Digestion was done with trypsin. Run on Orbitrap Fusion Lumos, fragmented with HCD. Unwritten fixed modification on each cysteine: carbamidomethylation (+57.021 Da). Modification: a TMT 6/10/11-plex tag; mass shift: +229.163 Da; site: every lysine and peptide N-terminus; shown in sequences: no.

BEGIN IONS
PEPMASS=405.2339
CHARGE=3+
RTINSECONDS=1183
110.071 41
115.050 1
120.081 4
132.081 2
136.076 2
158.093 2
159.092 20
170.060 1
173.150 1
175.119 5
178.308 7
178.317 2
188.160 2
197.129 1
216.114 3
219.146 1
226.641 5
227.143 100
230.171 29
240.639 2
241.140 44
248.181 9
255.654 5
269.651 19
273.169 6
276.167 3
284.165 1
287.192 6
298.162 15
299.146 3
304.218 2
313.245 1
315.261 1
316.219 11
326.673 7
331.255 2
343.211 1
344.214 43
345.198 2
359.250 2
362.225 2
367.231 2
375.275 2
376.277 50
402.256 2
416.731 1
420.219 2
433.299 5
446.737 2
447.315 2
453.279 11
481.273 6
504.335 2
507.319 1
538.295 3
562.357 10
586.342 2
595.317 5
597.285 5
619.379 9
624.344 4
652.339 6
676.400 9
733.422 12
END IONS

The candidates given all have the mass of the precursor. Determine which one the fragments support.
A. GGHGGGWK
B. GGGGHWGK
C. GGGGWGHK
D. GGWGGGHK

GGHGGGWK, option A.

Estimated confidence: 99%
Peak identities:
- y1, 376.277
- b3²⁺, 241.140
- b2, 344.214
- imm(H), 110.071
- whole tag, 230.171
- imm(W), 159.092
- b4²⁺, 269.651
- b5²⁺, 298.162
- y5, 733.422
- a2, 316.219
- a3, 453.279
- y2, 562.357
- y3, 619.379
- y4, 676.400
- b6²⁺, 326.673
- b6, 652.339
- b3, 481.273
- y2-NH3²⁺, 273.169
- b1, 287.192
- b5, 595.317
- a6, 624.344
- b4, 538.295
- y1-NH3, 359.250
- int GG, 115.050